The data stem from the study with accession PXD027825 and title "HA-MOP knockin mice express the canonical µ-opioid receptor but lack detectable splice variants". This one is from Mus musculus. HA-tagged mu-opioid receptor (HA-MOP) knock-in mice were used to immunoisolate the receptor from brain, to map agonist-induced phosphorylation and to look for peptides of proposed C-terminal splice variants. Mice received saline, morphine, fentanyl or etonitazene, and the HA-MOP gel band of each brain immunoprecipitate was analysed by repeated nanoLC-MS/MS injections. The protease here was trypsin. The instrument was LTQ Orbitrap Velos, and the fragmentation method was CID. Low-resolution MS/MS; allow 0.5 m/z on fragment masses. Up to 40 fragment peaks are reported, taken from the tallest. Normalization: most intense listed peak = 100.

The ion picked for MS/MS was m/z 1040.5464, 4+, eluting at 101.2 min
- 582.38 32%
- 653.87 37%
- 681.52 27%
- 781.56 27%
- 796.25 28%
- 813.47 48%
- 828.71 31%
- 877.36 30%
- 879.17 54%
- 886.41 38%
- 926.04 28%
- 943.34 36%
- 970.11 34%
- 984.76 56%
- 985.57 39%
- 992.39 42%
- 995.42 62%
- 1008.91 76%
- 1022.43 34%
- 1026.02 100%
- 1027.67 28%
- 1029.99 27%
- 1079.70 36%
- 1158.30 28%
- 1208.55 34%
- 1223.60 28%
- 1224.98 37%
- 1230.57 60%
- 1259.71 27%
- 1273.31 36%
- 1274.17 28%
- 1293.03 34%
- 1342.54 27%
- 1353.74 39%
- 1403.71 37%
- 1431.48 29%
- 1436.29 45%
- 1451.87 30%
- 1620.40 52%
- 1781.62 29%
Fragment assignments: nothing assigned
Suggested sequence: no confident match
Precursor neutral mass: 4158.156 Da